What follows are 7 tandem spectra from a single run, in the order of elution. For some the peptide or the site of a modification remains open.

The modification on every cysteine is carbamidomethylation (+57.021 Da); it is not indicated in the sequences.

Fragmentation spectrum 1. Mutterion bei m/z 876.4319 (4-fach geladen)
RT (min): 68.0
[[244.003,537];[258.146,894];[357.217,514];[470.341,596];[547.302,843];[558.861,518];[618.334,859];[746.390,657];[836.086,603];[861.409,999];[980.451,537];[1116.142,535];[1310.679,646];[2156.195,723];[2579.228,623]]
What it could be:
* GVTVITPNHLEATQAAGVHGDDNQTIDQAGAMIR via the M+2 peak (0.55)
Assignments: {"b3+": 258.146, "b4+": 357.217, "y5+": 547.302, "y6+": 618.334, "y7+": 746.390, "y8+": 861.409}

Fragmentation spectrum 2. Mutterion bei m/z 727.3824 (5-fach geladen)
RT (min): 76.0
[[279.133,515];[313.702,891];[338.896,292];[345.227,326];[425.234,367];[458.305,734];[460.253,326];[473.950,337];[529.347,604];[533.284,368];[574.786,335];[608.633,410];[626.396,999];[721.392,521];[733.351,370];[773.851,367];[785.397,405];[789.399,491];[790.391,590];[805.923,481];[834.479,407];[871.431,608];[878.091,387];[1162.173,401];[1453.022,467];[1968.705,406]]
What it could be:
* AAAVHGVATM(ox)MTAHVLYPALDDQRPATLSPAIIGR via the M+2 peak (0.30)
* AAAVHGVATMM(ox)TAHVLYPALDDQRPATLSPAIIGR via the M+2 peak (0.25)
These differ only in where the modification sits.
Assignments, assuming the first: {"y6++": 313.702, "y3+": 345.227, "y4+": 458.305, "y5+": 529.347, "y6+": 626.396, "b16++": 789.399}

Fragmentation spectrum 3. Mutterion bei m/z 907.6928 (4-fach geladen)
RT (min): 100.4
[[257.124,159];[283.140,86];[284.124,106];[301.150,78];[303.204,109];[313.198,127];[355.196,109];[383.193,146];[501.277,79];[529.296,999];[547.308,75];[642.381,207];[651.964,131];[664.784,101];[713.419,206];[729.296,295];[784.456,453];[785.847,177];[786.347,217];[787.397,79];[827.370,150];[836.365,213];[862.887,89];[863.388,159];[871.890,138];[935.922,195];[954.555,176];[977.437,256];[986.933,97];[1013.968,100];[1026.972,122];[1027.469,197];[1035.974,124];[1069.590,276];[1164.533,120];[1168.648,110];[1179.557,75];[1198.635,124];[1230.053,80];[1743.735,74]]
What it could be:
* VGRPHCFQCGEEITAQTVQQMVDGIAALPEGVK via the M+2 peak (0.60)
* VGRPHCFQCGEEITAQTVQ(deam)QMVDGIAALPEGVK via the M+1 peak (0.20)
* VGRPHCFQCGEEITAQTVQQ(deam)MVDGIAALPEGVK via the M+1 peak (0.15)
The 1 Da shift has two readings: isotope or deamidation.
Source protein: UvrABC system protein A (uvrA, A0A0K2G7P1)
Assignments, assuming the first: {"internal-QQ": 257.124, "internal-TAQ-H2O": 283.140, "internal-PEG": 284.124, "internal-TAQ": 301.150, "y3+": 303.204, "b3+": 313.198, "internal-PEGV": 383.193, "y5+": 529.296, "b5+": 547.308, "y6+": 642.381, "b11++": 664.784, "y7+": 713.419, "b12++": 729.296, "y8+": 784.456, "b13++": 785.847, "b13++ isotope": 786.347, "b14-H2O++": 827.370, "b14++": 836.365, "b15-H2O++": 862.887, "b15-NH3++": 863.388, "b15++": 871.890, "b16++": 935.922, "y10+": 954.555, "b17-H2O++": 977.437, "b18-H2O++": 1026.972, "b18-NH3++": 1027.469, "b18++": 1035.974, "y11+": 1069.590, "y12+": 1168.648}

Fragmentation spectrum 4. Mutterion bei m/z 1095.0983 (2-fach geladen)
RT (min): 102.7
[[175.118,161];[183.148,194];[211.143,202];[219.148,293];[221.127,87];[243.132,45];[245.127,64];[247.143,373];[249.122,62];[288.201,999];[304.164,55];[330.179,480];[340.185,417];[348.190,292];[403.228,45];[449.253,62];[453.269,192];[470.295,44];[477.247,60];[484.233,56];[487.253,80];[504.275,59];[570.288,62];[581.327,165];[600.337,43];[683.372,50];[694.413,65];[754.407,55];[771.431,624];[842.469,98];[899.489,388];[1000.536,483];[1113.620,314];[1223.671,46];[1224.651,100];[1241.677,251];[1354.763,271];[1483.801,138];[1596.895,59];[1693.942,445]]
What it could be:
* FVTFPLELQLTGAPGLTDIR via the M+1 peak (0.99)
Source protein: Cation efflux system protein CzcA (czcA, A0A0K2GDU9)
Assignments: {"y1+": 175.118, "internal-PL-CO": 183.148, "internal-PL": 211.143, "a2+": 219.148, "internal-TF-CO": 221.127, "internal-LE": 243.132, "internal-FP": 245.127, "b2+": 247.143, "internal-TF": 249.122, "y2+": 288.201, "b3-H2O+": 330.179, "internal-PLE": 340.185, "b3+": 348.190, "y3+": 403.228, "internal-PLEL": 453.269, "b4-H2O+": 477.247, "y4-NH3+": 487.253, "y4+": 504.275, "internal-PLELQ": 581.327, "y5-NH3+": 600.337, "internal-PLELQL": 694.413, "y7-NH3+": 754.407, "y7+": 771.431, "y8+": 842.469, "y9+": 899.489, "y10+": 1000.536, "y11+": 1113.620, "y12-H2O+": 1223.671, "y12-NH3+": 1224.651, "y12+": 1241.677, "y13+": 1354.763, "y14+": 1483.801, "y15+": 1596.895, "y16+": 1693.942}

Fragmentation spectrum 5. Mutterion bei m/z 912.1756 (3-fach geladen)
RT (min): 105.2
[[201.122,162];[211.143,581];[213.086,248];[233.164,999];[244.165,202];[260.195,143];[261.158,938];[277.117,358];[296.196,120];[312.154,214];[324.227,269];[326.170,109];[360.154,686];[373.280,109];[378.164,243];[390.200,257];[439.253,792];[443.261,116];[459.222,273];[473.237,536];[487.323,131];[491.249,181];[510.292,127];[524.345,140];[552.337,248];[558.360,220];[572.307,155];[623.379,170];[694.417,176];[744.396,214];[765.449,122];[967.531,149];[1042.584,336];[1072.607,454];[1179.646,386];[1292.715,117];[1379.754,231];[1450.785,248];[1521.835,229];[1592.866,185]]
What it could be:
* IFETVPLLDLAAASLHGEQAVANLLK via the M+1 peak (0.99)
Source protein: DNA 3'-5' helicase (NITMOv2_2264, A0A0K2GCJ6)
Assignments: {"internal-TV": 201.122, "internal-PL": 211.143, "a2+": 233.164, "y4++": 244.165, "y2+": 260.195, "b2+": 261.158, "internal-FE": 277.117, "internal-PLL": 324.227, "internal-FET-H2O": 360.154, "y3+": 373.280, "internal-FET": 378.164, "b3+": 390.200, "internal-PLLD": 439.253, "b4-H2O+": 473.237, "y4+": 487.323, "b4+": 491.249, "internal-PLLDL": 552.337, "y5+": 558.360, "b5-H2O+": 572.307, "y19++": 967.531, "y10+": 1042.584, "y21++": 1072.607, "y11+": 1179.646, "y12+": 1292.715, "y13+": 1379.754, "y14+": 1450.785, "y15+": 1521.835, "y16+": 1592.866}

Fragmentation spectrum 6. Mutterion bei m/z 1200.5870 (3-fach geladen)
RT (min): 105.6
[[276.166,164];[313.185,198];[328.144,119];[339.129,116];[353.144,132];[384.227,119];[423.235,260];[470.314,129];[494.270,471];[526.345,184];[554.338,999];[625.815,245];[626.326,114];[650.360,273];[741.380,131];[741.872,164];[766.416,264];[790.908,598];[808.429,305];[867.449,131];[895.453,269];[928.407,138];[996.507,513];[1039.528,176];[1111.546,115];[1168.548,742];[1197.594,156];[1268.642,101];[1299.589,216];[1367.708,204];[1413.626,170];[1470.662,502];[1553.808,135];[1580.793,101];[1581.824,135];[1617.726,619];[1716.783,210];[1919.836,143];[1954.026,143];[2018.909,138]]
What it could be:
* RLNGIPDSWGTAVNVVAMVFGNMGDTSGTGVAFTR via the M+2 peak (0.99)
Source protein: Pyruvate, phosphate dikinase (ppdK, A0A0K2GF53)
Assignments: {"y2+": 276.166, "internal-VNV": 313.185, "y3+": 423.235, "y4+": 494.270, "a5+": 526.345, "b5+": 554.338, "b12-H2O++": 625.815, "y6+": 650.360, "b14++": 741.380, "b7+": 766.416, "b15++": 790.908, "y8+": 808.429, "b17-NH3++": 867.449, "y9+": 895.453, "y10+": 996.507, "b9+": 1039.528, "y11+": 1111.546, "y12+": 1168.548, "b11+": 1197.594, "b12+": 1268.642, "y13+": 1299.589, "b13+": 1367.708, "y14+": 1413.626, "y15+": 1470.662, "b15+": 1580.793, "y16+": 1617.726, "y17+": 1716.783}

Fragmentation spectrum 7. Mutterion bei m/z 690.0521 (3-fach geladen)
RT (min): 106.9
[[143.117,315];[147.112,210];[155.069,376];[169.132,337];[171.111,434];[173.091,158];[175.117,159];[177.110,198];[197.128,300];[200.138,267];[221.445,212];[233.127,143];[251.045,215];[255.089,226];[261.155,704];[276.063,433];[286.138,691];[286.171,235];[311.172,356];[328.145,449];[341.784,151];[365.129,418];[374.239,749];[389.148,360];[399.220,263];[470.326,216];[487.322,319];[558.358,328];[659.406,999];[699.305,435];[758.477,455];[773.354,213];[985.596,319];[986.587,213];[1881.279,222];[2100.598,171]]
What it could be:
* GLDILCDVPVNLVTAILGGK via the M+1 peak (0.98)
Source protein: Chaperone protein DnaJ (dnaJ, A0A0K2GD60)
Assignments: {"a2+": 143.117, "y1+": 147.112, "internal-VP-CO": 169.132, "b2+": 171.111, "internal-TA": 173.091, "internal-VP": 197.128, "y3+": 261.155, "internal-CD": 276.063, "b3+": 286.138, "internal-PVN": 311.172, "y4+": 374.239, "internal-LCD": 389.148, "b4+": 399.220, "y5+": 487.322, "y6+": 558.358, "y7+": 659.406, "y8+": 758.477, "y10+": 985.596}

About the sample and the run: The sample was taken from Nitrospira moscoviensis. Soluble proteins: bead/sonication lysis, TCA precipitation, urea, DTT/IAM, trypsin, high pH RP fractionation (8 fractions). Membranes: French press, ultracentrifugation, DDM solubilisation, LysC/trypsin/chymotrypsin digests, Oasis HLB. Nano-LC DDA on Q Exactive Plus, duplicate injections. Recorded for this sample: run type: fraction series; strain: M-1; genome: NZ_CP011801.1; material: cells; medium: NOB mineral salts medium with nitrite; setting: membrane bioreactor, steady state; extract: soluble protein fraction, high pH reversed-phase fractionated; fraction: high pH fraction 8. Enzyme: trypsin.